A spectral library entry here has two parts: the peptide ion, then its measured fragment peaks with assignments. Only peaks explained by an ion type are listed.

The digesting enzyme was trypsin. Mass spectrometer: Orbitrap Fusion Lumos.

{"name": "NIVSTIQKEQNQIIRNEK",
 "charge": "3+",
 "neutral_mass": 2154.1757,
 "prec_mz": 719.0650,
 "peak_list": [[199.181,135,"internal-II-CO"],[200.140,767,"a2"],[227.176,82,"internal-II"],[228.135,305,"b2"],[257.161,20,"internal-QK"],[327.204,115,"b3"],[390.200,18,"y3"],[497.274,19,"b5-H2O"],[546.301,61,"y4"],[610.336,32,"y15+++"],[643.358,78,"y16+++"],[659.385,57,"y5"],[700.388,61,"y11++"],[755.908,45,"y12-NH3++"],[764.418,86,"y12++"],[772.469,41,"y6"],[820.960,79,"y13++"],[821.462,98,"y13++ iso1"],[862.973,29,"y14-NH3++"],[871.484,137,"y14++"],[871.985,164,"y14++ iso1"],[905.994,37,"y15-H2O++"],[906.488,122,"y15-NH3++"],[915.000,584,"y15++"],[955.528,54,"y16-H2O++"],[956.024,140,"y16-NH3++"],[964.534,999,"y16++"],[1014.570,34,"y8"],[1142.629,36,"y9"],[1254.654,22,"y10-NH3"],[1271.674,46,"y10"],[1399.767,40,"y11"],[1527.823,19,"y12"]]}
Probability correct: 99%